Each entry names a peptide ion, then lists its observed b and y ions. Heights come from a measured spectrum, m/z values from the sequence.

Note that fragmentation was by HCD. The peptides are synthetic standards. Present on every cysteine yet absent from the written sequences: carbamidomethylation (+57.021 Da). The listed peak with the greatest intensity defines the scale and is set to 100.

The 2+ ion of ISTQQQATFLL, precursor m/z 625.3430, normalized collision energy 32
[
[132.102,66] <y1>
[201.123,15] <b2>
[245.186,100] <y2>
[430.230,11] <b4>
[558.288,17] <b5>
[686.347,24] <b6>
[757.384,22] <b7>
[858.432,28] <b8>
[1118.584,12] <b10>
]

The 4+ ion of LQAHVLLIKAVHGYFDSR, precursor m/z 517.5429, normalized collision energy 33
[
[175.119,41] <y1>
[242.150,25] <b2>
[262.151,100] <y2>
[441.199,26] <y7++>
[450.246,12] <b4>
[524.246,20] <y4>
[526.251,14] <y9++>
[549.314,13] <b5>
[564.331,16] <b15+++>
[585.662,22] <y15+++>
[590.299,35] <y10++>
[602.674,6] <b16+++>
[609.341,19] <y16+++>
[646.841,23] <y11++>
[662.398,22] <b6>
[687.310,13] <y5>
[703.383,29] <y12++>
[744.331,46] <y6>
[759.925,31] <y13++>
[775.482,17] <b7>
[809.459,27] <y14++>
[877.989,8] <y15++>
[881.390,27] <y7>
[980.458,12] <y8>
[1051.496,18] <y9>
[1179.591,8] <y10>
]

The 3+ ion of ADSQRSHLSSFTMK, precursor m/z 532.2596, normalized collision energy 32
[
[147.113,94] <y1>
[187.071,21] <b2>
[278.153,26] <y2>
[379.201,11] <y3>
[391.681,51] <b7++>
[448.223,31] <b8++>
[491.739,30] <b9++>
[535.255,26] <b10++>
[608.789,28] <b11++>
[613.301,29] <y5>
[645.295,23] <b6>
[659.313,12] <b12++>
[700.333,100] <y6>
[704.854,60] <y12++>
[762.367,46] <y13++>
[782.354,78] <b7>
[813.417,49] <y7>
]

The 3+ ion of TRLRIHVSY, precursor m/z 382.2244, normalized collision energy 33
[
[182.081,28] <y1>
[258.156,1] <b2>
[264.174,8] <b4++>
[269.113,13] <y2>
[320.716,3] <b5++>
[371.240,1] <b3>
[389.246,100] <b6++>
[438.780,9] <b7++>
[482.296,9] <b8++>
[527.341,1] <b4>
[640.425,4] <b5>
[777.484,3] <b6>
]

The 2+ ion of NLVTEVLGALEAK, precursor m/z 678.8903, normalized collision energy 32
[
[147.113,10] <y1>
[218.150,16] <y2>
[228.134,100] <b2>
[327.203,59] <b3>
[347.193,15] <y3>
[460.277,19] <y4>
[531.314,11] <y5>
[557.293,6] <b5>
[588.335,46] <y6>
[656.361,6] <b6>
[701.419,38] <y7>
[800.488,27] <y8>
[929.530,27] <y9>
[1030.578,96] <y10>
[1129.646,56] <y11>
]

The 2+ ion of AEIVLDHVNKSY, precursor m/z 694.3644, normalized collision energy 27
[
[182.081,15] <y1>
[201.087,98] <b2>
[269.113,37] <y2>
[314.171,100] <b3>
[374.193,2] <y6++>
[397.208,16] <y3>
[413.239,42] <b4>
[431.706,2] <y7++>
[488.248,9] <y8++>
[496.264,1] <b9++>
[511.251,19] <y4>
[526.324,6] <b5>
[537.783,26] <y9++>
[560.311,9] <b10++>
[594.325,56] <y10++>
[603.828,56] <b11++>
[610.320,10] <y5>
[641.350,5] <b6>
[658.846,8] <y11++>
[747.378,24] <y6>
[778.409,13] <b7>
[862.405,28] <y7>
[877.478,17] <b8>
[975.489,41] <y8>
[991.521,17] <b9>
[1074.558,29] <y9>
[1119.616,15] <b10>
[1187.642,11] <y10>
[1206.648,1] <b11>
]

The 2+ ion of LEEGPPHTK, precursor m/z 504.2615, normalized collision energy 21
[
[147.113,4] <y1>
[243.134,81] <b2>
[248.160,7] <y2>
[372.177,17] <b3>
[383.198,14] <y7++>
[385.219,2] <y3>
[429.198,8] <b4>
[447.719,14] <y8++>
[482.272,3] <y4>
[579.325,22] <y5>
[636.346,37] <y6>
[760.362,6] <b7>
[765.389,100] <y7>
[861.410,7] <b8>
[894.432,14] <y8>
]

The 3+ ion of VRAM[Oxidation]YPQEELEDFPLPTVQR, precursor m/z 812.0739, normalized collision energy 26
[
[175.119,3] <y1>
[256.177,2] <b2>
[300.677,9] <y5++>
[303.178,3] <y2>
[357.219,1] <y6++>
[402.246,2] <y3>
[405.745,14] <y7++>
[431.716,2] <b7++>
[474.249,3] <b4>
[479.279,6] <y8++>
[496.237,6] <b8++>
[503.294,2] <y4>
[560.758,21] <b9++>
[600.346,38] <y5>
[617.300,12] <b10++>
[637.313,17] <b5>
[681.822,10] <b11++>
[713.430,7] <y6>
[734.365,1] <b6>
[739.335,25] <b12++>
[810.483,100] <y7>
[812.869,29] <b13++>
[861.396,3] <b14++>
[862.424,8] <b7>
[899.455,2] <y15++>
[917.938,1] <b15++>
[957.552,11] <y8>
[991.467,6] <b8>
[1072.579,14] <y9>
[1120.509,13] <b9>
[1201.621,8] <y10>
[1233.593,4] <b10>
[1314.705,2] <y11>
[1362.636,2] <b11>
[1477.663,7] <b12>
[1624.731,4] <b13>
]

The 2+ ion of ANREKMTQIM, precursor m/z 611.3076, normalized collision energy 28
[
[150.058,8] <y1>
[186.087,3] <b2>
[263.142,18] <y2>
[342.188,5] <b3>
[391.201,3] <y3>
[416.211,4] <b7++>
[440.717,1] <y7++>
[471.231,14] <b4>
[480.240,39] <b8++>
[492.249,3] <y4>
[518.768,5] <y8++>
[536.782,100] <b9++>
[575.789,1] <y9++>
[599.326,10] <b5>
[623.289,2] <y5>
[730.366,12] <b6>
[751.384,1] <y6>
[831.414,9] <b7>
[880.427,2] <y7>
[959.473,19] <b8>
[1072.557,1] <b9>
]

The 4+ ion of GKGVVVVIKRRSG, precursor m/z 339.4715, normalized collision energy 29
[
[186.124,7] <b2>
[243.145,3] <b3>
[272.512,2] <y7+++>
[302.188,4] <y5++>
[305.535,1] <y8+++>
[319.172,1] <y3>
[342.214,18] <b4>
[358.730,29] <y6++>
[408.264,100] <y7++>
[441.282,17] <b5>
[457.798,86] <y8++>
[475.274,1] <y4>
[507.333,14] <y9++>
[540.350,2] <b6>
[603.369,1] <y5>
[716.453,1] <y6>
]

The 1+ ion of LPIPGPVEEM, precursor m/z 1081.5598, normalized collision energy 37
[
[150.058,27] <y1>
[211.144,65] <b2>
[279.101,5] <y2>
[324.228,6] <b3>
[408.144,12] <y3>
[421.281,6] <b4>
[478.302,4] <b5>
[604.265,41] <y5>
[661.286,15] <y6>
[758.339,100] <y7>
[871.423,4] <y8>
]

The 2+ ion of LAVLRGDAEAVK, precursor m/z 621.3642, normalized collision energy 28
[
[147.113,86] <y1>
[185.128,14] <b2>
[246.181,41] <y2>
[284.197,6] <b3>
[317.218,33] <y3>
[397.281,1] <b4>
[398.737,2] <b8++>
[423.227,1] <y8++>
[446.261,3] <y4>
[463.259,26] <b9++>
[479.769,2] <y9++>
[498.777,31] <b10++>
[517.298,31] <y5>
[529.304,10] <y10++>
[548.311,4] <b11++>
[553.382,6] <b5>
[564.822,8] <y11++>
[689.346,7] <y7>
[725.430,37] <b7>
[796.468,6] <b8>
[845.448,2] <y8>
[925.510,50] <b9>
[958.532,3] <y9>
[996.547,100] <b10>
[1057.600,4] <y10>
[1095.616,82] <b11>
[1128.637,2] <y11>
]

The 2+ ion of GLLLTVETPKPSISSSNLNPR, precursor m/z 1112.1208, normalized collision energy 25
[
[175.119,6] <y1>
[272.172,22] <y2>
[284.197,18] <b3>
[386.215,7] <y3>
[397.281,4] <b4>
[498.329,14] <b5>
[597.397,9] <b6>
[613.342,5] <y5>
[650.354,4] <y12++>
[698.881,7] <y13++>
[726.440,11] <b7>
[749.405,7] <y14++>
[787.406,3] <y7>
[813.926,8] <y15++>
[827.487,29] <b8>
[863.460,13] <y16++>
[874.438,11] <y8>
[913.984,18] <y17++>
[970.526,18] <y18++>
[1027.068,9] <y19++>
[1052.635,5] <b10>
[1083.610,7] <y20++>
[1171.607,62] <y11>
[1349.804,4] <b13>
[1396.754,100] <y13>
[1497.802,30] <y14>
[1626.845,25] <y15>
[1725.913,9] <y16>
[1826.961,8] <y17>
[1952.070,3] <b19>
]

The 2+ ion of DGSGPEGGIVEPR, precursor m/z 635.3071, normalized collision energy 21
[
[173.056,3] <b2>
[175.119,2] <y1>
[260.088,8] <b3>
[272.172,95] <y2>
[317.109,16] <b4>
[401.214,60] <y3>
[414.162,2] <b5>
[477.256,100] <y9++>
[500.283,47] <y4>
[505.767,88] <y10++>
[543.205,17] <b6>
[549.283,44] <y11++>
[577.794,12] <y12++>
[600.226,12] <b7>
[613.367,14] <y5>
[657.247,7] <b8>
[670.388,32] <y6>
[727.410,60] <y7>
[770.332,19] <b9>
[856.452,9] <y8>
[869.400,31] <b10>
[953.505,45] <y9>
[998.443,45] <b11>
[1010.527,16] <y10>
]